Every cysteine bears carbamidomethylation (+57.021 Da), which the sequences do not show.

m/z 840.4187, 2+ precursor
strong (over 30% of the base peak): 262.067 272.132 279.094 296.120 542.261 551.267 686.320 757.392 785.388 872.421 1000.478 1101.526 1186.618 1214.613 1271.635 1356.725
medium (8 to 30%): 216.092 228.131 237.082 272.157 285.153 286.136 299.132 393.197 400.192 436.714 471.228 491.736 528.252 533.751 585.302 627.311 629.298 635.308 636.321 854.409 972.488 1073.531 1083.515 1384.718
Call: RN(+0.98)QAGTGVSQTLGINY
ID confidence: 85%
Close rivals: RNQ(+0.98)AGTGVSQTLGINY (prob. 10%)
Localization is not certain.
Precursor error: -2.7 ppm; Share of listed intensity explained: 86%; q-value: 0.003; Protein: Uncharacterized protein gp29 (gp29, A9J7B2); Position in protein: 76-91; Species: Pseudomonas phage
Peak annotations (first sequence):
b8	785.388
b2	272.132
b11-H2O^2	542.261
b13	1271.635
y2	296.120
b11^2	551.267
y2-NH3	279.094
b11	1101.526
b10	1000.478
a8	757.392
b9	872.421
a12	1186.618
a14	1356.725
b7	686.320
b12	1214.613
b6	629.298
b5	528.252
b11-H2O	1083.515
b3	400.192
b13-H2O^2	627.311
b10-H2O^2	491.736
b13^2	636.321
b14	1384.718
a10	972.488
b8^2	393.197
a11	1073.531
b4	471.228
b9^2	436.714
b9-H2O	854.409
internal GIN	285.153

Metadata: Material from Pseudomonas phage LUZ19 was analysed. The protease used was trypsin. Instrument | impact II.